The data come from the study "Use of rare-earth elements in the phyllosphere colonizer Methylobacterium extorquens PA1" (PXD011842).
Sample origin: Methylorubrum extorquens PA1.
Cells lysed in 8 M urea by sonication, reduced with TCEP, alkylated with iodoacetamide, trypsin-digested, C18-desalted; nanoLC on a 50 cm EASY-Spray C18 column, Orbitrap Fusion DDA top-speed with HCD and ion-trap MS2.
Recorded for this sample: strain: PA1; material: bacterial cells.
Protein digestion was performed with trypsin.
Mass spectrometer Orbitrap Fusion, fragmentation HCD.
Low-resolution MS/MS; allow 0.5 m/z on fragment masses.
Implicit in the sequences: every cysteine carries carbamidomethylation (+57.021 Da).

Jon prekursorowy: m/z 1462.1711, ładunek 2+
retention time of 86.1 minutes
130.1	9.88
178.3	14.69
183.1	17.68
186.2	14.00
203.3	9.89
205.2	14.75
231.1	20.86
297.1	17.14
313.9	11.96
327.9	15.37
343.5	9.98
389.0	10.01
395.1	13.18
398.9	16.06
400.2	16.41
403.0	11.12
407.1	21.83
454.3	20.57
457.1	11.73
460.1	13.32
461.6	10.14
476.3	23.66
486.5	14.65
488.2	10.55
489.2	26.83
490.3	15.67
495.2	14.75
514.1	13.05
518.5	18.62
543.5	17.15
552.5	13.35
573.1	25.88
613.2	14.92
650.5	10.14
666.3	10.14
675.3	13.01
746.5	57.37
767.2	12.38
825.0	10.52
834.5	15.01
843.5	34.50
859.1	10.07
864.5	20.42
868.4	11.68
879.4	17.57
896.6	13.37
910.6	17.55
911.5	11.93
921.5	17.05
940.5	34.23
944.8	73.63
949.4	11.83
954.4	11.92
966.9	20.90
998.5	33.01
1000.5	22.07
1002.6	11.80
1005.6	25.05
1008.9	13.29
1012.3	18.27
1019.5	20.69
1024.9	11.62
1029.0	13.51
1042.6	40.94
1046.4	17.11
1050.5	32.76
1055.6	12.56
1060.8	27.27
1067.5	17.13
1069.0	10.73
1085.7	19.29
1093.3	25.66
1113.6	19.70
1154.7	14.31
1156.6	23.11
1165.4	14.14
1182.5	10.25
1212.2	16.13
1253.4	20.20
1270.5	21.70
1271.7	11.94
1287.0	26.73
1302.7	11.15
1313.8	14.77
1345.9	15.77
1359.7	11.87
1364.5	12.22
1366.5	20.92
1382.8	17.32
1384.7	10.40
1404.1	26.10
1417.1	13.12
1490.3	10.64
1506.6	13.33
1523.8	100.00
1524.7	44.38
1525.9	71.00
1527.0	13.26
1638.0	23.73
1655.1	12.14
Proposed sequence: TEDDGFQYEAMIPIEAAPAQGAEGGEVK
Reliability: 0.90
Formula: C126H191N31O47S; Calculated mass: 2922.3229 Da; Error: +1.6 ppm; Cleavages seen: 9 of 27; From protein: Transcription activator effector binding (Mchl_2946, B7KQM1); Residues: 195-222; Taxon: Methylorubrum extorquens; Order taken from the database: T1-E2, D3-E9, M11-I12, P13-I14, E15-A16, P18-Q20, G21-E23, G24-K28
Fragment matches:
y1-NH3: 130.1
b2: 231.1
y5: 489.2
y8: 746.5
y11: 1042.6
b9-H2O: 1067.5
b9: 1085.7
y12: 1113.6
b10: 1156.6
b11-NH3: 1270.5
b11-NH3+i: 1271.7
y14: 1313.8
y16: 1523.8
y16+i: 1524.7